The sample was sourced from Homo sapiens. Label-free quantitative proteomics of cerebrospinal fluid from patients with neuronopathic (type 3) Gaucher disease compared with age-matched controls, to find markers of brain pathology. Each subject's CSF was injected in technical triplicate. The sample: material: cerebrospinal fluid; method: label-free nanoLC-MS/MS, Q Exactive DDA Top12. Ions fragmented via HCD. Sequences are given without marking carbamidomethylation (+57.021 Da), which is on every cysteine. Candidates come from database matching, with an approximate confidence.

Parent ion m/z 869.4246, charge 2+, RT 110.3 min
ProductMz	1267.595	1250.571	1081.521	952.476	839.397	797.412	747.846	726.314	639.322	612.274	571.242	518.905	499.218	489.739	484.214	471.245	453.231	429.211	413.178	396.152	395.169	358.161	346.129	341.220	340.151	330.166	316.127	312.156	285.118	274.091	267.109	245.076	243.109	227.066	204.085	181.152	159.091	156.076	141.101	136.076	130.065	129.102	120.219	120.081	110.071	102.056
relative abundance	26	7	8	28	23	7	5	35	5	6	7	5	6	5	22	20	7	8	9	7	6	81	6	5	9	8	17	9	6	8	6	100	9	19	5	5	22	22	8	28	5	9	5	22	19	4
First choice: EDLIWELLNQAQEH, probability 99%
Mods: none; Chemical formula: C77H116N20O26; Explained intensity: 79%; Bond coverage: 12 of 13; Protein match: Serotransferrin (TF, P02787); Location: 279-292; Order not shown by the fragments: E1-D2
Peak assignments: 156.08 -> y1, 285.12 -> y2, 413.18 -> y3, 484.21 -> y4, 612.27 -> y5, 726.31 -> y6, 839.40 -> y7, 952.48 -> y8, 1081.52 -> y9, 1267.60 -> y10, 245.08 -> b2, 358.16 -> b3, 471.25 -> b4, 267.11 -> y2-H2O, 395.17 -> y3-H2O, 396.15 -> y3-NH3, 1250.57 -> y10-NH3, 227.07 -> b2-H2O, 340.15 -> b3-H2O, 453.23 -> b4-H2O, 639.32 -> b5-H2O, 102.06 -> a1, 330.17 -> a3, 243.11 -> int(NQ), 316.13 -> int(WE), 341.22 -> int(LLN), 429.21 -> int(IWE), 110.07 -> immonium H, 159.09 -> immonium W